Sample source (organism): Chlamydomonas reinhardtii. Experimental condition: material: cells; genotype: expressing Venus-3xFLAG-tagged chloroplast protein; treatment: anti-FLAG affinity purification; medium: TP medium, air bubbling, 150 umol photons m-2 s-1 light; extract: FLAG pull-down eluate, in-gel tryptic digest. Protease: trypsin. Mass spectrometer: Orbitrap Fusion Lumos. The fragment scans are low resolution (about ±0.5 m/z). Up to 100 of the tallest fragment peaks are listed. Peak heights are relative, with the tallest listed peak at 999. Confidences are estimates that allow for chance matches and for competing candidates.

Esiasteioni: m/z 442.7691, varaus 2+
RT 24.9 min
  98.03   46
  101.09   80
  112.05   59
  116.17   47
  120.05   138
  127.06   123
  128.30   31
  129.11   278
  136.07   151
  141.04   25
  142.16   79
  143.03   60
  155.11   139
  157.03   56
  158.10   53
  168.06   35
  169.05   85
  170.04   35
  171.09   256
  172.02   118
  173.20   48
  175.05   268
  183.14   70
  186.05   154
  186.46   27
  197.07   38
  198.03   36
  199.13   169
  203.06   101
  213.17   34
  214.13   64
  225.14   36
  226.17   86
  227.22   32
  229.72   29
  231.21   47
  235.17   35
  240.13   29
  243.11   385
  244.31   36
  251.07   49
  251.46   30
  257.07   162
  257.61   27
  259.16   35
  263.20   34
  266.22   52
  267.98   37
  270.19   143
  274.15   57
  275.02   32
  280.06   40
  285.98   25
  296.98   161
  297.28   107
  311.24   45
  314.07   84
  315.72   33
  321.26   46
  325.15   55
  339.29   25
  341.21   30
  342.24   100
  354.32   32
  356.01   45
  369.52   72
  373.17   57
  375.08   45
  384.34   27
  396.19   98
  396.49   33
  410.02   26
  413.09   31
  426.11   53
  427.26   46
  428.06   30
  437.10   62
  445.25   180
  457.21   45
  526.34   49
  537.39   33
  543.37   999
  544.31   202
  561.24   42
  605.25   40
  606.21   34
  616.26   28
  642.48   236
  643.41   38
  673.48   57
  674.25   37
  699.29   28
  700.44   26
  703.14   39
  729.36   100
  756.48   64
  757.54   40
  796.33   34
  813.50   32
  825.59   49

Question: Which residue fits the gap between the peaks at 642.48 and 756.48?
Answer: They sit 114.00 apart, and that matches asparagine (N) (residue mass 114.04).

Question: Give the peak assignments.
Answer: 175.05 [y1], 274.15 [y2], 543.37 [y5], 642.48 [y6], 756.48 [y7], 813.50 [y8], 129.11 [b2], 243.11 [b3], 342.24 [b4], 526.34 [y5-NH3], 225.14 [b3-H2O], 226.17 [b3-NH3], 325.15 [b4-NH3], 101.09 [a2], 544.31 [y5 isotope], 643.41 [y6 isotope], 757.54 [y7 isotope]

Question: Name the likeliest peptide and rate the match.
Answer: AGNVVAVVR
Match confidence: secure, 99%

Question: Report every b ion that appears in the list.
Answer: b2, b3 and b4.

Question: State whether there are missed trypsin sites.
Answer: Zero missed sites.

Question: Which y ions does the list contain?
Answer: y1, y2, y5, y6, y7 and y8.